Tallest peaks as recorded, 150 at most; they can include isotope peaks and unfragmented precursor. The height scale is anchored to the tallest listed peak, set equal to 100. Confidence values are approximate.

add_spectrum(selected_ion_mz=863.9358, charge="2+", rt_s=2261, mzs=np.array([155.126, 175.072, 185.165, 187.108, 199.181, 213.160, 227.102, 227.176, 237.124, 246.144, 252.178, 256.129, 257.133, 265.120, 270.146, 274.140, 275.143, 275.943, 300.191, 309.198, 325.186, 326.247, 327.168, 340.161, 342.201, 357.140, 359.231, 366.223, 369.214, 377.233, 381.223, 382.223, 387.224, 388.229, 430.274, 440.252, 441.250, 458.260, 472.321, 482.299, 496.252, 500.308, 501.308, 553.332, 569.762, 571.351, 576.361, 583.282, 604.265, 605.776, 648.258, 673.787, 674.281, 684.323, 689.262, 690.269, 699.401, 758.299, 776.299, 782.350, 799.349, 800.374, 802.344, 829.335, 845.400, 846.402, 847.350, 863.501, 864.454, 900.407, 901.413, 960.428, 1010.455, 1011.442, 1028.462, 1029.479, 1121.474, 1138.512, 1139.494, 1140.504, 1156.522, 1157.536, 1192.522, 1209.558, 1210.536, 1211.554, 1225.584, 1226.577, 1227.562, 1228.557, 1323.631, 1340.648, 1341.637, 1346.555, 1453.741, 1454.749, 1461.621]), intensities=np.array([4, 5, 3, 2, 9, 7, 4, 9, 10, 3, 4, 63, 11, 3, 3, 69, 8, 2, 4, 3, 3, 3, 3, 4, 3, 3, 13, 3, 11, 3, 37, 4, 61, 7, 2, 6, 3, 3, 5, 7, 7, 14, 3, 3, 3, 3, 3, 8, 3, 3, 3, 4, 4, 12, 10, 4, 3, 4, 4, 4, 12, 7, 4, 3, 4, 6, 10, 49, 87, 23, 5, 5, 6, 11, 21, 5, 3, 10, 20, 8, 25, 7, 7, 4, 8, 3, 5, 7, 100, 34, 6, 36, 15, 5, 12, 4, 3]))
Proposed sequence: SSVLIAQQTDTSDPEK(+8.01), 99%
Chemical formula: C65[13C]6H119N17[15N]2O30 | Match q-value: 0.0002 | Organism: Homo sapiens | Observed mass: 1725.857 Da
Matched peaks: 1227.56 y11; 274.14 b3; 256.13 b3-18; 387.22 b4; 381.22 y3; 1340.65 y12; 1228.56 y11 isotope; 1156.52 y10; 900.41 y8; 1028.46 y9; 1139.49 y10-17; 500.31 b5; 359.23 a4; 684.32 y6; 1453.74 y13; 799.35 y7; 369.21 b4-18; 1011.44 y9-17; 257.13 b3-18 isotope; 1138.51 y10-18; 199.18 internal LI-28; 227.18 internal LI; 583.28 y5; 1210.54 y11-17; 1140.50 y10-17 isotope; 275.14 b3 isotope; 388.23 b4 isotope; 482.30 b5-18; 213.16 internal VL; 496.25 y4; 1010.46 y9-18; 1323.63 y12-17; 901.41 y8 isotope; 175.07 b2; 227.10 internal PE; 382.22 y3 isotope; 1209.56 y11-18; 155.13 y1; 1454.75 y13 isotope; 300.19 internal SVL; 605.78 y11-17^2+; 185.17 internal VL-28; 569.76 y10-18^2+; 553.33 b6-18; 571.35 b6; 246.14 a3; 326.25 internal VLI; 699.40 b7; 501.31 b5 isotope; 187.11 internal SV

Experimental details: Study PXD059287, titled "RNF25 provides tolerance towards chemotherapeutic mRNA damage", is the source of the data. Sample from Homo sapiens. Sample conditions: strain: HAP1; material: cells; dose: 5 µM; time: 4 hours; extract: diGly (ubiquitin remnant) peptide enrichment. Proteolysis was carried out with trypsin. MS instrument: Q Exactive Plus | fragmentation: HCD.